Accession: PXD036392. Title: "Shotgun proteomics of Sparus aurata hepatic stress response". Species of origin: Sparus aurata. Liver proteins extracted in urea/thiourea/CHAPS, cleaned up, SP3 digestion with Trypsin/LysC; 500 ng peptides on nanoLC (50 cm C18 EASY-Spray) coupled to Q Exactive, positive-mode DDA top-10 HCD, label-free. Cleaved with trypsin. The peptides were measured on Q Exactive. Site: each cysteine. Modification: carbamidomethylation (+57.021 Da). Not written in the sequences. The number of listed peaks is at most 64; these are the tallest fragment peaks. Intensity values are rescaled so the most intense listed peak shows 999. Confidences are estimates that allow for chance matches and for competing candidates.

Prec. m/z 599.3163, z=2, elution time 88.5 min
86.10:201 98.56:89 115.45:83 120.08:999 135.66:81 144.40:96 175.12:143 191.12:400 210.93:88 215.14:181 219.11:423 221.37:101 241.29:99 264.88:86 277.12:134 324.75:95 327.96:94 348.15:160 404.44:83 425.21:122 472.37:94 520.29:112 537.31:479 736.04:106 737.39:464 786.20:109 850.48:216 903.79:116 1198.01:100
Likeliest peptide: FAELAQLYSR
Est. probability: 99%
Modified residues: none | Error: -0.8 ppm | Bond coverage: 5 of 9 | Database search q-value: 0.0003 | Source protein: omega-amidase (NIT2, A0A671VY50) | Organism: Sparus aurata | Observed mass: 1196.618 Da
Marked peaks:
mz,ion
120.08,immonium F
737.39,y6
219.11,b2
191.12,a2
850.48,y7
86.10,immonium L/I
348.15,b3
175.12,y1
425.21,y3
520.29,y4-H2O